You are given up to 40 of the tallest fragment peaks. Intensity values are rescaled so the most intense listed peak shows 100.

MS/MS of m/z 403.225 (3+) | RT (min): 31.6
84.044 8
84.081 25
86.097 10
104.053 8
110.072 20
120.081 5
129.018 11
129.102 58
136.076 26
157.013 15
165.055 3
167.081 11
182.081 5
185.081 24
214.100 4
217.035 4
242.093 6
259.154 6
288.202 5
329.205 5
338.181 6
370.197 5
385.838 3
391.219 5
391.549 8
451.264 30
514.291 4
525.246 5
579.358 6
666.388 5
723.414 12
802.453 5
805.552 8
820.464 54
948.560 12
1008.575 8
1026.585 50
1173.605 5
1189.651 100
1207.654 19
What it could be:
* QMKPGSKIRY - confident
Mods: none; Formula: C53H90N16O14S; Bond coverage: 8 of 9; Species: Homo sapiens; Neutral mass: 1206.653 Da
Matched peaks:
m/z 84.044: Imm-Q-NH3
m/z 84.081: Imm-K-NH3
m/z 86.097: Imm-L/I
m/z 104.053: Imm-M
m/z 136.076: Imm-Y
m/z 182.081: y1
m/z 242.093: b2-H2O
m/z 338.181: y2
m/z 451.264: y3
m/z 525.246: b5-NH3
m/z 579.358: y4
m/z 666.388: y5
m/z 723.414: y6
m/z 802.453: y7-H2O
m/z 820.464: y7
m/z 948.560: y8
m/z 1008.575: b9-H2O
m/z 1026.585: b9
m/z 1207.654: precursor

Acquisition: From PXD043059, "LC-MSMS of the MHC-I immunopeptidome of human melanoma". Sampled organism(s): Homo sapiens. Sample details: extract: MHC class I immunoprecipitated peptides. Enzyme: none (no digestion step). Instrument for these spectra: orbitrap.